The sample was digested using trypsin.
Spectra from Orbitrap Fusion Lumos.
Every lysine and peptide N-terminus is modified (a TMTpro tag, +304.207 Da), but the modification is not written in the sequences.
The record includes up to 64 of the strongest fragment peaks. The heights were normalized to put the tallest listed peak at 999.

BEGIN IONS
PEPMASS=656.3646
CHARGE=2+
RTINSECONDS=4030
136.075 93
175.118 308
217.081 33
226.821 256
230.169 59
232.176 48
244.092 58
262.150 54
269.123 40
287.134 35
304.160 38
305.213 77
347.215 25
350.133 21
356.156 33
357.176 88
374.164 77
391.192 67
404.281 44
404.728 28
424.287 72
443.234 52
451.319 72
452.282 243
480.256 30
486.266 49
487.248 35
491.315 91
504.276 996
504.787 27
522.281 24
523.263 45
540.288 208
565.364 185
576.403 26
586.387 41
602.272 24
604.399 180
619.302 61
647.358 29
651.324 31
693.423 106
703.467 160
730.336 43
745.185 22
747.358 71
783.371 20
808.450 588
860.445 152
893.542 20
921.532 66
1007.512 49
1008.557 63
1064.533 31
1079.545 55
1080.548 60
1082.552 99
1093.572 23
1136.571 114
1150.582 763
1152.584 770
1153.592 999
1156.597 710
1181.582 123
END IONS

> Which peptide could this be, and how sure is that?
FIQDLSER
Confidence: very high
Other contenders: none

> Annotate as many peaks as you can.
175.118 (y1+); 287.134 (y2-NH3+); 304.160 (y2+); 305.213 (intact tag); 357.176 (IQD internal); 374.164 (y3-NH3+); 391.192 (y3+); 424.287 (a1+); 452.282 (b1+); 486.266 (y4-H2O+); 487.248 (y4-NH3+); 504.276 (y4+); 565.364 (b2+); 602.272 (y5-NH3+); 619.302 (y5+); 647.358 (p-H2O++); 693.423 (b3+); 730.336 (y6-NH3+); 747.358 (y6+); 808.450 (b4+); 860.445 (y7+); 893.542 (a5+); 921.532 (b5+); 1008.557 (b6+)

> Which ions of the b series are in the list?
b1, b2, b3, b4, b5 and b6.

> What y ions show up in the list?
y1, y2, y3, y4, y5, y6 and y7.